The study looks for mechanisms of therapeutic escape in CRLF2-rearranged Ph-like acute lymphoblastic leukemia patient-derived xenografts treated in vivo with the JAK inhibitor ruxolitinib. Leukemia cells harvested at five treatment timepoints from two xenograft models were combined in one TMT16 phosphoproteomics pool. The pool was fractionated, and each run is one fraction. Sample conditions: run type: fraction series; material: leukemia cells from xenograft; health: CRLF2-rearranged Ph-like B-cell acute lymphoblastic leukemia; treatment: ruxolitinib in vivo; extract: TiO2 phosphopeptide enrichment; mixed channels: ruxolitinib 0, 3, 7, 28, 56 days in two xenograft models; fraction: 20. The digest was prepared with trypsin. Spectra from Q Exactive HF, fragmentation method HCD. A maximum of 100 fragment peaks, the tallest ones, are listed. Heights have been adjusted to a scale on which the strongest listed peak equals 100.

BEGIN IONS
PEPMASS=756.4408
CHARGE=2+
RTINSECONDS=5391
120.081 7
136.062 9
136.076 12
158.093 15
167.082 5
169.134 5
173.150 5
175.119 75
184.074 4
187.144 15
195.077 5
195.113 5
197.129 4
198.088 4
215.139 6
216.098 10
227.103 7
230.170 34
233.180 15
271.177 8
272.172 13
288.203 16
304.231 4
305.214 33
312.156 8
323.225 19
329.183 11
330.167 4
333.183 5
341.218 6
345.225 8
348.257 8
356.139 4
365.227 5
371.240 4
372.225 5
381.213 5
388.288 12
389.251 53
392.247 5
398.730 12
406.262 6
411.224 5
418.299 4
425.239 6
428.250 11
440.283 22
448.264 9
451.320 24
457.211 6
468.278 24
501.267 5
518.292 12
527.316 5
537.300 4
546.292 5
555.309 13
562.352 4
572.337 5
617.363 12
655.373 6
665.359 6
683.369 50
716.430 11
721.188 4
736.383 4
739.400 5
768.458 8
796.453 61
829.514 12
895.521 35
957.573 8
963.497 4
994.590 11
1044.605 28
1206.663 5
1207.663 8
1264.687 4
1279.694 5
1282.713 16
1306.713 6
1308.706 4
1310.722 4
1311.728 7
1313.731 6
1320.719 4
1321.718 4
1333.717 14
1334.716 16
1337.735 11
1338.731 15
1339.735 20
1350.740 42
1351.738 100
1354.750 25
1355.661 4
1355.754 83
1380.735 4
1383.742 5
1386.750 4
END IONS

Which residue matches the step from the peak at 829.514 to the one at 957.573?
Gap: 128.059 | Match: glutamine (Q) | Residue mass: 128.059

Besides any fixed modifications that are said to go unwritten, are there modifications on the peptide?
Yes. Present: a TMTpro tag on the N-terminus.

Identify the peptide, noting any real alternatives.
(tmtpro)-YSQLVVETIR 99%

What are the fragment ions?
* 175.119 = y1
* 288.203 = y2
* 389.251 = y3
* 518.292 = y4
* 617.363 = y5
* 716.430 = y6
* 829.514 = y7
* 957.573 = y8
* 1044.605 = y9
* 468.278 = b1
* 555.309 = b2
* 683.369 = b3
* 796.453 = b4
* 895.521 = b5
* 994.590 = b6
* 158.093 = y1-NH3
* 271.177 = y2-NH3
* 371.240 = y3-H2O
* 372.225 = y3-NH3
* 501.267 = y4-NH3
* 537.300 = b2-H2O
* 665.359 = b3-H2O
* 1206.663 = b8-H2O
* 1207.663 = b8-NH3
* 440.283 = a1
* 527.316 = a2
* 655.373 = a3
* 768.458 = a4
* 187.144 = internal TI-CO
* 197.129 = internal TI-H2O
* 198.088 = internal SQ-H2O
* 215.139 = internal TI
* 216.098 = internal SQ
* 312.156 = internal VET-H2O
* 329.183 = internal SQL
* 330.167 = internal VET
* 341.218 = internal QLV
* 428.250 = internal SQLV
* 136.076 = immonium Y
* 305.214 = cleaved tag